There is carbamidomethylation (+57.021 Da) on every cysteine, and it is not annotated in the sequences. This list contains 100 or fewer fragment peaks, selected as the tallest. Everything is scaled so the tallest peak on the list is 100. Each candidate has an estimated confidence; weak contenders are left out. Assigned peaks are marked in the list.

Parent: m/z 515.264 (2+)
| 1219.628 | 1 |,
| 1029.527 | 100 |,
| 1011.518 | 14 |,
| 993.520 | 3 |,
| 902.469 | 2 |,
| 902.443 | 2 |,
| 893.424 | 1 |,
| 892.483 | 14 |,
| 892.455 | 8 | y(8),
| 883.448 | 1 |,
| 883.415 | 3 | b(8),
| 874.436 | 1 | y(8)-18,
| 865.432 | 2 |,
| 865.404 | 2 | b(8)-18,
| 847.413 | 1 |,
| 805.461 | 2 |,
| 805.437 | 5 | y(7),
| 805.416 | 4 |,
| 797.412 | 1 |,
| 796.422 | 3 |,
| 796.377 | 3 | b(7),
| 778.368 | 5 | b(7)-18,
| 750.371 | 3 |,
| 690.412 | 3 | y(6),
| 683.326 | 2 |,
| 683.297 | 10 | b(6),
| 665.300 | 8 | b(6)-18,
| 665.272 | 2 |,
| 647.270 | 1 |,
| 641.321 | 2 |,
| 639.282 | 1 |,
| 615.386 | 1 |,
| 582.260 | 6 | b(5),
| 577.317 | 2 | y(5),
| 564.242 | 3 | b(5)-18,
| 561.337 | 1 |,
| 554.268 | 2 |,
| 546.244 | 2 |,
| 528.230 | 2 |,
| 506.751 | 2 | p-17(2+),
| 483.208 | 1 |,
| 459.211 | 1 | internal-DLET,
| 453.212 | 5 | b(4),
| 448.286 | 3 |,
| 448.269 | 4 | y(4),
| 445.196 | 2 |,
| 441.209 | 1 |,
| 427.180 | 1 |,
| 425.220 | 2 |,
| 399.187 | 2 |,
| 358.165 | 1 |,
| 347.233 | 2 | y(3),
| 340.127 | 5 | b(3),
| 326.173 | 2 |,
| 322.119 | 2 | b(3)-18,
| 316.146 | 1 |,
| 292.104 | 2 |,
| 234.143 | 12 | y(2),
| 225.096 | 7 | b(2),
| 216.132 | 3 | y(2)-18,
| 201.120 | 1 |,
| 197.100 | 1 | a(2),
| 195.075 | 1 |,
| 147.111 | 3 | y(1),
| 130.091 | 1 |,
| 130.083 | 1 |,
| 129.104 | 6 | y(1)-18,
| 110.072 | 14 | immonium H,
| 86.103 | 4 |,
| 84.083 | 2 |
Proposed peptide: HSDLETLSK - near certain
Chemical formula: C43H72N12O17
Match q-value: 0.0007
Observed mass: 1028.513 Da

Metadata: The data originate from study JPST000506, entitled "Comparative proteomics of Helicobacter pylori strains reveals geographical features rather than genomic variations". Conditions of this sample: organism: Helicobacter pylori. The peptides come from proteins digested with trypsin.